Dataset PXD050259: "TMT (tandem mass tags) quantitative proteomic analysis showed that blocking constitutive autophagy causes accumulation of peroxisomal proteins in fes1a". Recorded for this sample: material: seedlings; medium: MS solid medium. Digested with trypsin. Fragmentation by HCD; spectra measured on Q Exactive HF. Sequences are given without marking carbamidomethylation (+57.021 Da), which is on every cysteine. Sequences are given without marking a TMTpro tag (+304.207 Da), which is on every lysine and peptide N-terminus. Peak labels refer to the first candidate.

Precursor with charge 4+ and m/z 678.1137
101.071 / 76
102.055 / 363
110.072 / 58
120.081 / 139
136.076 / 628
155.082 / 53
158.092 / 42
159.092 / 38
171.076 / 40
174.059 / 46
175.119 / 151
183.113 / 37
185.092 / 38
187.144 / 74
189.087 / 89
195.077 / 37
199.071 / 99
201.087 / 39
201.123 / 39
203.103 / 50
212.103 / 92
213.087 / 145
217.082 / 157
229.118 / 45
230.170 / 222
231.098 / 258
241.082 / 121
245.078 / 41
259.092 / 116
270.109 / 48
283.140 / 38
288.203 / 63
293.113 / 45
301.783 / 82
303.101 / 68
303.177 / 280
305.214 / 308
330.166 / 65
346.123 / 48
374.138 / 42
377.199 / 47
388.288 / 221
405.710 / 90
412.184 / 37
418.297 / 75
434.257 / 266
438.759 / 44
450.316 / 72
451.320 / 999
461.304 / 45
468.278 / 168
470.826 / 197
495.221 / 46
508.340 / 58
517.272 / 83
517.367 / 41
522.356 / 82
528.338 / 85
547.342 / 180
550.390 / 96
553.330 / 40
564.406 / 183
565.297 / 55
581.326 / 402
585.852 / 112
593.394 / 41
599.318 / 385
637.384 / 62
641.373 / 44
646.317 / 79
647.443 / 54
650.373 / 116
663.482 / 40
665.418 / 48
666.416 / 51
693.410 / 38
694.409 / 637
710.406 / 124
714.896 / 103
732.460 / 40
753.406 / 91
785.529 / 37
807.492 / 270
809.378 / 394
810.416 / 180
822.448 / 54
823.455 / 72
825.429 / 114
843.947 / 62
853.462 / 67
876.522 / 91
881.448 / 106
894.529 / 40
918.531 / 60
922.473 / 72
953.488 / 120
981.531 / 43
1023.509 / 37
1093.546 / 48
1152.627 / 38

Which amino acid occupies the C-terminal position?
Lysine, i.e. K.

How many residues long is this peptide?
15 residues in total.

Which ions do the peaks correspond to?
451.320: y1; 470.826: y3^2; 528.338: y4^2; 585.852: y5^2; 650.373: y6^2; 714.896: y7^2; 434.257: b1; 581.326: b2; 694.409: b3; 807.492: b4; 894.529: b5; 641.373: y6-H2O^2; 876.522: b5-H2O; 553.330: a2; 666.416: a3; 330.166: internal-LSE; 346.123: internal-SEE; 102.055: immonium E; 120.081: immonium F; 305.214: cleaved tag

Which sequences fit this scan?
EFLLSEEEEEDDGKK
Confidence: 99%

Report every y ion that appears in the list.
y1, y3, y4, y5, y6 and y7.

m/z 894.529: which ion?
The ion observed at m/z 894.529 is b5. It represents the first 5 residues (EFLLS), charge 1+.